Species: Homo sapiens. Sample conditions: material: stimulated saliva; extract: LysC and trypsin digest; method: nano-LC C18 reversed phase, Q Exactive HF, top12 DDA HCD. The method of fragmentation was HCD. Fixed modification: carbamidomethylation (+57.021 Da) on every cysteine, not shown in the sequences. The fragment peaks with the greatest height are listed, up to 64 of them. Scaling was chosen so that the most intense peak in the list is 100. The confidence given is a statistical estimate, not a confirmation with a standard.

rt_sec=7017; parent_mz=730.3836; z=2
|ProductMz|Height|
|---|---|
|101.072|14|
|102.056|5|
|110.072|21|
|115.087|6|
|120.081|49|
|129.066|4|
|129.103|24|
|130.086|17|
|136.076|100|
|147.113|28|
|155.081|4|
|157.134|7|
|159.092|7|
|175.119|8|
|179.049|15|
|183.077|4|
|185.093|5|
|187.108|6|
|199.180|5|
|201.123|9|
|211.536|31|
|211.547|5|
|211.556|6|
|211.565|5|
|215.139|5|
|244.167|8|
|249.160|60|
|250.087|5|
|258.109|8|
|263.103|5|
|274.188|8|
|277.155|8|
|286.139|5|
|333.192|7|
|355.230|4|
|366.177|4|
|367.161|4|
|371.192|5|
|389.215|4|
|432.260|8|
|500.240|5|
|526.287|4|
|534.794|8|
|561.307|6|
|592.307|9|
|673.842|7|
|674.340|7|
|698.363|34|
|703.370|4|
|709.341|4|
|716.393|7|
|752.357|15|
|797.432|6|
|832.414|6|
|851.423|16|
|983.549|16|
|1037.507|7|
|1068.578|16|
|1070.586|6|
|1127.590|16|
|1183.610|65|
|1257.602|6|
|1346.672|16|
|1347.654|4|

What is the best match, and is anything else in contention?
IYN(+0.98)GTLVHEVWK
Confidence: secure

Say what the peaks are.
102.056 imm. E | 110.072 imm. H | 129.103 y1-H2O | 130.086 y1-NH3 | 136.076 imm. Y | 147.113 y1 | 159.092 imm. W | 215.139 internal-TL | 249.160 a2 | 277.155 b2 | 333.192 y2 | 366.177 internal-VHE | 432.260 y3 | 526.287 y9-NH3^2 | 534.794 y9^2 | 561.307 y4 | 592.307 y10^2 | 673.842 y11^2 | 674.340 y11^2 M+1 | 698.363 y5 | 797.432 y6 | 1068.578 y9 | 1183.610 y10 | 1346.672 y11

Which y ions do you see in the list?
y1, y2, y3, y4, y5, y6, y9, y10 and y11.

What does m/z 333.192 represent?
Ion y2 is the peak at m/z 333.192: the last 2 residues (WK), charge 1+.

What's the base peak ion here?
That's imm. Y at m/z 136.076, in other words the immonium ion of tyrosine.

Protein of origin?
Protein-glutamine gamma-glutamyltransferase E (TGM3, Q08188), residues 525 to 536.